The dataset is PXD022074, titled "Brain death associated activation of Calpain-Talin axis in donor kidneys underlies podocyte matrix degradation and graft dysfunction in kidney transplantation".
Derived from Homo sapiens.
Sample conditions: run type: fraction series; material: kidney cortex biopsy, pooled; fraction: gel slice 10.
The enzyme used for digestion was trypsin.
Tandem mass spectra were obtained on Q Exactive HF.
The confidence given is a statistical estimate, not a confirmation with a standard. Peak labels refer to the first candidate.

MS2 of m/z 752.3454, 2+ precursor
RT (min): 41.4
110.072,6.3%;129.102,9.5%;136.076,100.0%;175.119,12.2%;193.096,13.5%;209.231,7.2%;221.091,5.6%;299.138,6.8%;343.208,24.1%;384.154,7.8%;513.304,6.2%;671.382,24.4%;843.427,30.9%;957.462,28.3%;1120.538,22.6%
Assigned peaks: [(175.119, "y1 +R"), (343.208, "y3 +PA"), (513.304, "y5 +GL"), (671.382, "y7 +SA"), (843.427, "y9 +GD"), (957.462, "y10 +N"), (1120.538, "y11 +Y"), (221.091, "b2 +GY"), (384.154, "b3 +Y"), (193.096, "a2"), (136.076, "immonium Y")]
Candidate peptides: {"GYYYNGDSAGLPAR": "99%"}
PTMs: none | From protein: Ubiquitin-like modifier-activating enzyme ATG7 (ATG7, O95352) | Location: 49-62 | Organism: Homo sapiens | Measured neutral mass: 1502.676 Da | Order not fixed by the main ion series: G1-Y2, G6-D7, S8-A9, G10-L11, P12-A13